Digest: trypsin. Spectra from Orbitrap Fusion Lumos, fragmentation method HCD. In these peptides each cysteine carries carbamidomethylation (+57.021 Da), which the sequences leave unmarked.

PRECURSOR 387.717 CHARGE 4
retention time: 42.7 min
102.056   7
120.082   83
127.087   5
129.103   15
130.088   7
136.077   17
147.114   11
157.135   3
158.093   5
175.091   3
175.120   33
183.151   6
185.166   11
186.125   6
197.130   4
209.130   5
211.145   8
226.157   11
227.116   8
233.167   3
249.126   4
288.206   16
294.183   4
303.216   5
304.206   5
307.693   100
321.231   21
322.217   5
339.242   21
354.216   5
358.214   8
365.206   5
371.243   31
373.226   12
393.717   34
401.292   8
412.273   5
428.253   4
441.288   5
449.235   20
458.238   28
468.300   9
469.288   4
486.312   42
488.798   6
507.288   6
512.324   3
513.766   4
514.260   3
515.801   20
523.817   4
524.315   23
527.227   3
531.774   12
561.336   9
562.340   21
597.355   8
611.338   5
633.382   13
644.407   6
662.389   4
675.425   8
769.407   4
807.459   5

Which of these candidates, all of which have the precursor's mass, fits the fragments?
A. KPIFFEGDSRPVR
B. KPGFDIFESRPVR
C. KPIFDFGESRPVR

KPIFFEGDSRPVR, labeled A. b and y ion matches: 12 for A, 5 for B and 8 for C.

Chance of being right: 99%
Interpreted peaks: imm E = 102.056 | imm F = 120.082 | y1-17 = 158.093 | y1 = 175.120 | int. PI-28 = 183.151 | y3^2 = 186.125 | int. PV = 197.130 | b2-17 = 209.130 | int. PI = 211.145 | b2 = 226.157 | y5^2 = 307.693 | b3-18 = 321.231 | b3-17 = 322.217 | b3 = 339.242 | y3-17 = 354.216 | int. PIF = 358.214 | y6^2 = 365.206 | y3 = 371.243 | y7^2 = 393.717 | y8-18^2 = 449.235 | y8^2 = 458.238 | b4-18 = 468.300 | b4-17 = 469.288 | b4 = 486.312 | y9^2 = 531.774 | y5-17 = 597.355 | b5 = 633.382 | y7-17 = 769.407